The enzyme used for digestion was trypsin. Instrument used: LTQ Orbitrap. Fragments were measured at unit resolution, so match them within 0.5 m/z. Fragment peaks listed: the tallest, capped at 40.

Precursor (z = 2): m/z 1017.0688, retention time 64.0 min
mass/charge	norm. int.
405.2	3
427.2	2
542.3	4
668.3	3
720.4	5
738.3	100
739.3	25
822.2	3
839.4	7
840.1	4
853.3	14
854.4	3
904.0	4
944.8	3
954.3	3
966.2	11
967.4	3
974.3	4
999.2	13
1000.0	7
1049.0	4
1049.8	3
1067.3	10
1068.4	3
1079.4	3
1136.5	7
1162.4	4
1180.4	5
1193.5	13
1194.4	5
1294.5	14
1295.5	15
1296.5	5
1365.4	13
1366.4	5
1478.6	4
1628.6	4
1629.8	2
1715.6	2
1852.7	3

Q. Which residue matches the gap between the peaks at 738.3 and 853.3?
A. It works out to 115.0, which fits aspartate (D) (residue mass 115.0).

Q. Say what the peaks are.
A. 405.2: y3, 427.2: b4, 542.3: y4, 668.3: b6, 738.3: y6, 822.2: b8-18, 839.4: y16(2+), 853.3: y7, 854.4: y7+i, 904.0: y17(2+), 954.3: b10, 966.2: y8, 967.4: y8+i, 1067.3: b11, 1068.4: b11+i, 1079.4: y9, 1136.5: y10, 1162.4: b12-18, 1180.4: b12, 1193.5: y11, 1194.4: y11+i, 1294.5: y12, 1295.5: b13, 1296.5: b13+i, 1365.4: y13, 1366.4: y13+i, 1478.6: y14, 1628.6: b16, 1629.8: b16+i, 1715.6: b17, 1852.7: b18

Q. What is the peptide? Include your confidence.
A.
  LLEAQIATGGIIDPVHSHR[Label:13C(6)]	0.99

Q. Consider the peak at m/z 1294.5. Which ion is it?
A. That peak, m/z 1294.5, is y12: the last 12 residues (TGGIIDPVHSHR), charge 1+.